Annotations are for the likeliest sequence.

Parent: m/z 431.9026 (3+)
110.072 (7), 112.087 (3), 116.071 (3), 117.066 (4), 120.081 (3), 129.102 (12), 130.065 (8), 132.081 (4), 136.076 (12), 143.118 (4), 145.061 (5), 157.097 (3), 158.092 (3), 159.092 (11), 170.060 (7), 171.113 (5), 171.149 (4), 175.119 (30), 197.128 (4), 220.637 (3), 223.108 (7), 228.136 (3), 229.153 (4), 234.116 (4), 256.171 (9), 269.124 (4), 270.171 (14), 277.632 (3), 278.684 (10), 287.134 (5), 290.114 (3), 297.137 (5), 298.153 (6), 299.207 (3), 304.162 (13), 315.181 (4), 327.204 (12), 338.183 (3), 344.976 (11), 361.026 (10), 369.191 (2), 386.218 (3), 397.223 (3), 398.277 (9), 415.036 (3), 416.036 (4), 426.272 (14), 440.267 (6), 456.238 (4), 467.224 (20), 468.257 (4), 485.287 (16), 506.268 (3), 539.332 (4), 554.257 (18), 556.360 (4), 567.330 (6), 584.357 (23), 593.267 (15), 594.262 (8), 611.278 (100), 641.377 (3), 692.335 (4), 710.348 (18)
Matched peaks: 175.119 = y1+ +R | 304.162 = y2+ +E | 467.224 = y3+ +Y | 234.116 = y3++ | 554.257 = y4+ +S | 277.632 = y4++ | 611.278 = y5+ +G | 710.348 = y6+ +V | 315.181 = b2+ +WK | 158.092 = b2++ | 386.218 = b3+ +A | 485.287 = b4+ +V | 584.357 = b5+ +V | 287.134 = y2-NH3+ | 593.267 = y5-H2O+ | 297.137 = y5-H2O++ | 692.335 = y6-H2O+ | 298.153 = b2-NH3+ | 369.191 = b3-NH3+ | 468.257 = b4-NH3+ | 567.330 = b5-NH3+ | 556.360 = a5+ | 117.066 = internal-GS-CO | 129.102 = internal-VG-CO | 143.118 = internal-AV-CO | 145.061 = internal-GS | 157.097 = internal-VG | 171.113 = internal-AV | 299.207 = internal-KAV | 398.277 = internal-KAVV | 112.087 = imm(R-NH3) | 136.076 = imm(Y) | 159.092 = imm(W)
Leading candidate: WKAVVVGSYER (firm, 99%)
Monoisotopic mass: 1292.6877 Da | Backbone bonds with an ion: 9 of 10 | Protein match: Transcriptional regulator (DNA-binding protein) (FRAAL5240, Q0RF75) | Taxon: Frankia alni | Residues the ladder does not order: W1-K2

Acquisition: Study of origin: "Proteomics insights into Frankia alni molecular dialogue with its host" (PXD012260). The sample comes from Frankia alni ACN14a. Recorded for this sample: strain: ACN14a. Peptides were produced with trypsin as the protease. Data were collected on Q Exactive.